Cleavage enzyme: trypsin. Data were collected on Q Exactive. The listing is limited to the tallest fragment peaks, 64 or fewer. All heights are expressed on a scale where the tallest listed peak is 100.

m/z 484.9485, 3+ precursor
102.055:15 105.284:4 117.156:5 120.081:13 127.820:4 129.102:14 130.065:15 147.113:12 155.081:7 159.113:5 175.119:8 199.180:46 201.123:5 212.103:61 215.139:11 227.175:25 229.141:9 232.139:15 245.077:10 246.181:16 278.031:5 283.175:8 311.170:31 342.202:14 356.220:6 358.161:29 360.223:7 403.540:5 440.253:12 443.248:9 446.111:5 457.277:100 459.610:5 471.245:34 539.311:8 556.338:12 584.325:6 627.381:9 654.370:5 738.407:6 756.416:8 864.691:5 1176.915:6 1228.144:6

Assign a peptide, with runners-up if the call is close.
IIEDIIEAVPNVK
Chance of being right: 0.99

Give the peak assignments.
147.113 y1, 246.181 y2, 360.223 y3, 457.277 y4, 229.141 y4(2+), 556.338 y5, 627.381 y6, 756.416 y7, 227.175 b2, 356.220 b3, 471.245 b4, 584.325 b5, 129.102 y1-18, 440.253 y4-17, 539.311 y5-17, 738.407 y7-18, 199.180 a2, 443.248 a4, 212.103 int(PN), 245.077 int(ED), 311.170 int(VPN), 342.202 int(DII), 358.161 int(IED), 102.055 immonium E

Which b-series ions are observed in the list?
b2, b3, b4 and b5.

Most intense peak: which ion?
m/z 457.277 corresponds to y4, i.e. the last 4 residues (PNVK), charge 1+.